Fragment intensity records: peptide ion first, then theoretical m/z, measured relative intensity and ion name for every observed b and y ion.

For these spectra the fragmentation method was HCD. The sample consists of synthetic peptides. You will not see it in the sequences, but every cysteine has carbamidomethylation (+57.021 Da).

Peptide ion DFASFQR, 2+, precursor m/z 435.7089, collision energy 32
175.119/53 <y1>
263.103/29 <b2>
450.246/10 <y3>
537.278/50 <y4>
608.315/100 <y5>

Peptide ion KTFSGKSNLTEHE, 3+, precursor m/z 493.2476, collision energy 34
148.060/39 <y1>
230.150/13 <b2>
258.108/1 <y4^2>
285.119/100 <y2>
314.650/1 <y5^2>
325.187/1 <b6^2>
368.703/4 <b7^2>
371.672/1 <y6^2>
377.218/3 <b3>
414.162/15 <y3>
425.725/2 <b8^2>
464.250/3 <b4>
479.235/8 <y8^2>
507.746/15 <y9^2>
515.210/35 <y4>
521.272/7 <b5>
532.790/2 <b10^2>
551.262/45 <y10^2>
597.312/4 <b11^2>
624.796/45 <y11^2>
628.294/15 <y5>
649.367/5 <b6>
665.841/3 <b12^2>
675.320/48 <y12^2>
736.399/2 <b7>
742.337/9 <y6>
829.369/22 <y7>
850.442/1 <b8>
957.464/3 <y8>
1014.485/6 <y9>
1101.517/3 <y10>

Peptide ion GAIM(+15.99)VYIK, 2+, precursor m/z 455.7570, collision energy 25
129.066/21 <b2>
147.113/31 <y1>
242.150/16 <b3>
260.197/13 <y2>
335.186/2 <y5^2>
389.185/9 <b4>
391.728/96 <y6^2>
423.260/18 <y3>
427.246/9 <y7^2>
488.254/6 <b5>
522.329/35 <y4>
651.317/9 <b6>
669.364/100 <y5>
764.401/5 <b7>
782.448/57 <y6>

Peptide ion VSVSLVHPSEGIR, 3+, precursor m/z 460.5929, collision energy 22
175.119/1 <y1>
187.108/19 <b2>
329.680/3 <y6^2>
345.224/1 <y3>
361.713/1 <b7^2>
398.209/8 <y7^2>
447.743/7 <y8^2>
486.292/1 <b5>
504.285/9 <y9^2>
547.801/63 <y10^2>
561.299/1 <y5>
597.336/91 <y11^2>
640.852/100 <y12^2>
658.352/15 <y6>
795.411/10 <y7>
894.479/2 <y8>

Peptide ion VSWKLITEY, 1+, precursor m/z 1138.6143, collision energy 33
373.187/9 <b3>
412.171/2 <y3>
501.282/30 <b4>
614.366/100 <b5>
727.450/44 <b6>
766.435/11 <y6>
828.498/8 <b7>
952.514/5 <y7>
957.540/10 <b8>

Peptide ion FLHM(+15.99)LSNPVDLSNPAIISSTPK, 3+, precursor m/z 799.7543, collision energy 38
147.113/44 <y1>
244.166/76 <y2>
261.160/49 <b2>
345.213/17 <y3>
398.219/41 <b3>
430.210/15 <b7^2>
457.271/13 <y9^2>
478.737/27 <b8^2>
519.277/37 <y5>
545.254/21 <b4>
632.361/39 <y6>
658.338/41 <b5>
745.445/15 <y7>
816.483/15 <y8>
859.413/100 <b7>
913.535/70 <y9>
1027.578/29 <y10>
1114.610/11 <y11>
1170.561/10 <b10>